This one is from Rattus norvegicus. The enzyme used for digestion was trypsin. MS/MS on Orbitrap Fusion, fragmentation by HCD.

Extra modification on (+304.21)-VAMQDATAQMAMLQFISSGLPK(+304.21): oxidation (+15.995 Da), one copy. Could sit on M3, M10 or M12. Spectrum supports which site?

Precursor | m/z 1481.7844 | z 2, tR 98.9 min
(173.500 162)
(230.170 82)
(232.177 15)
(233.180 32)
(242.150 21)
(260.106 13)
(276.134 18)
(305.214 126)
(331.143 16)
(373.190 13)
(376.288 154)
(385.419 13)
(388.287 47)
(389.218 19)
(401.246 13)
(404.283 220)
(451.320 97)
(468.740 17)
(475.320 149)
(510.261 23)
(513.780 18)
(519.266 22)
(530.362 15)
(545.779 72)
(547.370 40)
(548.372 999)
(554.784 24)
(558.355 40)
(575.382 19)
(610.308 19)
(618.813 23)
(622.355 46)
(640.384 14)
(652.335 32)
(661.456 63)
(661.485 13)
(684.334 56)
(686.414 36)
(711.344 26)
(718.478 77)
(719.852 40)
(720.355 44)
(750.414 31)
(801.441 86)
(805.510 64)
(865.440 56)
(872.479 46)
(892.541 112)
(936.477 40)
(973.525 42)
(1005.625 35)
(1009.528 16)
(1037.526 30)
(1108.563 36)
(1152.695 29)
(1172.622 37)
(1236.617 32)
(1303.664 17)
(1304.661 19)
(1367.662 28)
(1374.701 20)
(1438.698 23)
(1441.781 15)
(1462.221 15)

Checked against b_3 at 622.355, b_5 at 865.440 and b_6 at 936.477: M3 fits, no fit for M10. b_3 at 622.355, b_5 at 865.440 and b_6 at 936.477 will fit M3 but will not fit M12. M3 is the modified position, so the peptide reads (+304.21)-VAM(+15.99)QDATAQMAMLQFISSGLPK(+304.21).

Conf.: 99%
What each peak is: 242.150 internal-LQ, 260.106 internal-QM, 276.134 internal-QF, 305.214 cleaved tag, 331.143 internal-AQM, 373.190 internal-MLQ, 376.288 a_1, 389.218 internal-LQF, 404.283 b_1, 451.320 y_1, 475.320 b_2, 530.362 y_2-18, 548.372 y_2, 558.355 b_3-64, 622.355 b_3, 661.456 y_3, 686.414 b_4-64, 718.478 y_4, 750.414 b_4, 801.441 b_5-64, 805.510 y_5, 865.440 b_5, 872.479 b_6-64, 892.541 y_6, 936.477 b_6, 973.525 b_7-64, 1005.625 y_7, 1009.528 a_7, 1037.526 b_7, 1108.563 b_8, 1152.695 y_8, 1172.622 b_9-64, 1236.617 b_9, 1303.664 b_10-64, 1304.661 b_10-64 iso1, 1367.662 b_10, 1374.701 b_11-64, 1438.698 b_11